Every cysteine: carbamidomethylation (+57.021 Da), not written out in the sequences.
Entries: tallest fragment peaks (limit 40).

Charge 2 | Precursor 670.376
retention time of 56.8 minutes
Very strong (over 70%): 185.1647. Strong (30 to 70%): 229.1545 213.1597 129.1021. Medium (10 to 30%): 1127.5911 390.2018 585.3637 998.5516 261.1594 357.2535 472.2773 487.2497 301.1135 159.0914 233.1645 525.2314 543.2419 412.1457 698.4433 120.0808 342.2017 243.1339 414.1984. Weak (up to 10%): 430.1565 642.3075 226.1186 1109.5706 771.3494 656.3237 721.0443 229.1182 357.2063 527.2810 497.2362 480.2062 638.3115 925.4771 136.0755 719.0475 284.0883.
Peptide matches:
#1 VLEGDQILDKPL | high, 99%
Mods: none | Chemical formula: C60H102N14O20 | Cleavages seen: 7 of 11 | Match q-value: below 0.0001 | Protein match: Nucleotide-diphospho-sugar transferase domain-containing protein (SMACR_07730, A0A8S8ZPW5)
Assignments: a2 at 185.1647, b2 at 213.1597, int. LD at 229.1182, y2 at 229.1545, int. LE at 243.1339, int. GDQ at 301.1135, b3 at 342.2017, y3 at 357.2535, int. GDQI at 414.1984, int. EGDQ at 430.1565, y4 at 472.2773, y5 at 585.3637, b6 at 642.3075, y6 at 698.4433, y9 at 998.5516, y10-H2O at 1109.5706, y10 at 1127.5911

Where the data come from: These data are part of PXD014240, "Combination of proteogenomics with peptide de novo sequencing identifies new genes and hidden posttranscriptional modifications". Source organism: Sordaria macrospora. The sample: strain: R19027 (wild type); genotype: wild type; genome: PRJNA391581; material: mycelium; time: 7 days; medium: BMM liquid medium; method: trypsin digestion, pH 8. Cleaved with trypsin.